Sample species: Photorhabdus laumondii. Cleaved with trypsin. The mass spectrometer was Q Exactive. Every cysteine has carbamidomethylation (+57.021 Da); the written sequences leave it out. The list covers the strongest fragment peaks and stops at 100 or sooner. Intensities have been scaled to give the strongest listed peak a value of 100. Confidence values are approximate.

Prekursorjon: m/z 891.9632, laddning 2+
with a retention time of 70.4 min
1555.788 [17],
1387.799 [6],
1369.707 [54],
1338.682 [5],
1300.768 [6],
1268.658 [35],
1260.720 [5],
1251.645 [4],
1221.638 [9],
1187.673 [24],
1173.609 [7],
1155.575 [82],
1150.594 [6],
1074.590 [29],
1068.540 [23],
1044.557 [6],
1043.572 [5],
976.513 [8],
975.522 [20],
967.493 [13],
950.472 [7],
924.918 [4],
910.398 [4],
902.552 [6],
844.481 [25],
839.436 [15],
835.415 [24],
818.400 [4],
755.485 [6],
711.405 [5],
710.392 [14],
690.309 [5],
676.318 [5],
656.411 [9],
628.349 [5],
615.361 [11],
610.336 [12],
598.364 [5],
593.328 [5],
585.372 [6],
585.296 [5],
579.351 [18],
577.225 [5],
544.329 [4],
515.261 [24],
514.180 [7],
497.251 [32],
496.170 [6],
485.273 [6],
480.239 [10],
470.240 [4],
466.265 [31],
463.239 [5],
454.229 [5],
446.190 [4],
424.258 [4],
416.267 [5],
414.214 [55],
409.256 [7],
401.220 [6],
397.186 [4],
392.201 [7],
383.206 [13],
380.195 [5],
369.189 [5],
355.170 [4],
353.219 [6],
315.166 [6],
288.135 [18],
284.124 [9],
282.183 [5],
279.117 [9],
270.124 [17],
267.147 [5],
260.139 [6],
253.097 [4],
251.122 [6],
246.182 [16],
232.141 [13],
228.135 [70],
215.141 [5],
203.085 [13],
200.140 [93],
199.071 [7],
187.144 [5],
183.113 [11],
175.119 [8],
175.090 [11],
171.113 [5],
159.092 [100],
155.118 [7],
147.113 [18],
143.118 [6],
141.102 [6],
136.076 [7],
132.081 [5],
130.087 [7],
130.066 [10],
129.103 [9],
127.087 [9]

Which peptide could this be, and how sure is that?
NLWTISTQEMLGYVK, very high

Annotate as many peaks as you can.
159.09 [W immonium] | 200.14 [a2] | 1155.58 [y10] | 228.14 [b2] | 414.21 [b3] | 1369.71 [y12] | 1268.66 [y11] | 497.25 [b4-18] | 466.27 [y4] | 515.26 [b4] | 1068.54 [y9] | 579.35 [y5] | 288.14 [internal-WT] | 147.11 [y1] | 1555.79 [y13] | 270.12 [internal-WT-18] | 246.18 [y2] | 839.44 [y7] | 710.39 [y6] | 383.21 [internal-LWT-18] | 967.49 [y8] | 610.34 [b5-18] | 129.10 [y1-18] | 136.08 [Y immonium] | 950.47 [y8-17] | 130.09 [y1-17] | 401.22 [internal-LWT] | 260.14 [internal-WT-28] | 143.12 [internal-LG-28] | 711.41 [y6+i] | 215.14 [internal-TI] | 171.11 [internal-LG] | 628.35 [b5] | 187.14 [internal-TI-28] | 446.19 [internal-STQE] | 397.19 [b3-17]
Likely interfering peptide: FMLAVATTLPGFQQMK [z=2] - 279.12 [b2] | 392.20 [b3] | 463.24 [b4] | 835.42 [y7] | 1150.59 [y10] | 1221.64 [y11]